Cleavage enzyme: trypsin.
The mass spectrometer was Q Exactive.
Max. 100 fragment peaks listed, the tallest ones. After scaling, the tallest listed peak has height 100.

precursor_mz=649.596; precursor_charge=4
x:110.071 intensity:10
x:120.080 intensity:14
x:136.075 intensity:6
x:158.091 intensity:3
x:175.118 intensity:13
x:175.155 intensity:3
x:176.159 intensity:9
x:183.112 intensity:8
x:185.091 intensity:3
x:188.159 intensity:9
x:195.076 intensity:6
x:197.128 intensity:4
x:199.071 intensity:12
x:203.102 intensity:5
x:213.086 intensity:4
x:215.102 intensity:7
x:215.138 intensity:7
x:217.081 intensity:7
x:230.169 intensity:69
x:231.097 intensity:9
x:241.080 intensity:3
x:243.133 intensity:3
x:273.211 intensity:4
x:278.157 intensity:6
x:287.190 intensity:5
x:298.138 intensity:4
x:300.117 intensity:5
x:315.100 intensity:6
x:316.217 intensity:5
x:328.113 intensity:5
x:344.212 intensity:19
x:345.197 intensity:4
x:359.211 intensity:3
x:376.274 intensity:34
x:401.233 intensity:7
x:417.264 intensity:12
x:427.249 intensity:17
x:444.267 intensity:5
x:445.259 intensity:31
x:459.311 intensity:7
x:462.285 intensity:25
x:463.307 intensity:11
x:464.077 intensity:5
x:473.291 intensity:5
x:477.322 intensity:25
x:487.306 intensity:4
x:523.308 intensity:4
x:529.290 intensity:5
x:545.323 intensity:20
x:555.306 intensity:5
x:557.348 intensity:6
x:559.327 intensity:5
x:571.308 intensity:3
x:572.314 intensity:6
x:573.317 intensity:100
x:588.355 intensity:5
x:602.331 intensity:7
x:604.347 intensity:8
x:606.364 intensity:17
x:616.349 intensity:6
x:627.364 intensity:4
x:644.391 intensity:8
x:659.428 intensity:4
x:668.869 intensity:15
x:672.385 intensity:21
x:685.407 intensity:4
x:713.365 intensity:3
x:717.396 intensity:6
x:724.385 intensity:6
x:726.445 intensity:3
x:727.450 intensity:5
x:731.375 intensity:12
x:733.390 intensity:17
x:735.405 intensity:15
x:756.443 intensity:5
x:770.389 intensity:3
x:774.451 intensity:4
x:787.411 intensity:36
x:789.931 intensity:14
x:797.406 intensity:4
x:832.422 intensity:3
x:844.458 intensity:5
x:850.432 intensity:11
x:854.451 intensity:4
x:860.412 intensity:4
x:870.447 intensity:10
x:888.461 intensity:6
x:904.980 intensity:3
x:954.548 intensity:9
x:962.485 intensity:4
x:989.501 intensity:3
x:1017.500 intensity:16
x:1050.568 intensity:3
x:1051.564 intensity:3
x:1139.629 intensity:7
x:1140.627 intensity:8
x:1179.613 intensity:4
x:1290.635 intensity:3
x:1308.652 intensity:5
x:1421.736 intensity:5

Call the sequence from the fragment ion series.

From precursor m/z 649.596 and charge 4+, the neutral mass comes to 2594.355 Da.

The y series goes from the C-terminus, and its starting value is water plus a proton (19.018):
y1 376.274: +357.256 = K(+229.16)
y2 477.322: +101.048 = T
y3 606.364: +129.042 = E
y4 735.405: +129.041 = E
y5 850.432: +115.027 = D
MH+ minus the last y ion: 1744.93 = an unresolved gap

We read the b series from the N-terminus, starting from a proton (1.007):
b1 287.190: +286.183 = G with the terminal +229.16
b2 344.212: +57.022 = G
b3 445.259: +101.047 = T
b4 573.317: +128.058 = Q
b5 672.385: +99.068 = V
b6 787.411: +115.026 = D
b7 888.461: +101.050 = T
b8 1017.500: +129.039 = E

From b 1017.500, y 850.432 and the neutral mass: 728.44 = an unresolved gap

These steps get as far as [+229.1629]-GGTQVDTE{728.44}DEETK[+229.1629], leaving the gaps open.

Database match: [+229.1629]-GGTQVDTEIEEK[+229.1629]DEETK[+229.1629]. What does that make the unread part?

728.44: IEEK[+229.1629], 728.427 by calculation
Calculated mass 2594.353 Da; observed 2594.355 Da.

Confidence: 0.99
Peak assignments: 199.071 -> DT-H2O internal, 203.102 -> TE-CO internal, 213.086 -> TE-H2O internal, 215.102 -> VD internal, 215.138 -> EI-CO internal, 217.081 -> DT internal, 230.169 -> intact tag, 231.097 -> TE internal, 243.133 -> EI internal, 287.190 -> b(1), 316.217 -> a(2), 344.212 -> b(2), 376.274 -> y(1), 417.264 -> a(3), 427.249 -> b(3)-H2O, 445.259 -> b(3), 459.311 -> y(2)-H2O, 473.291 -> K[+229.1629]D internal, 477.322 -> y(2), 487.306 -> EK[+229.1629] internal, 545.323 -> a(4), 555.306 -> b(4)-H2O, 573.317 -> b(4), 588.355 -> y(3)-H2O, 602.331 -> EK[+229.1629]D internal, 604.347 -> y(6)(2+), 606.364 -> y(3), 616.349 -> EEK[+229.1629] internal, 644.391 -> a(5), 668.869 -> y(7)(2+), 672.385 -> b(5), 717.396 -> y(4)-H2O, 724.385 -> y(8)-H2O(2+), 731.375 -> EEK[+229.1629]D internal, 733.390 -> y(8)(2+), 735.405 -> y(4), 770.389 -> y(16)(3+), 787.411 -> b(6), 789.931 -> y(9)(2+), 832.422 -> y(5)-H2O, 850.432 -> y(5), 854.451 -> y(10)(2+), 870.447 -> b(7)-H2O, 888.461 -> b(7), 904.980 -> y(11)(2+), 962.485 -> y(12)(2+), 989.501 -> a(8), 1017.500 -> b(8)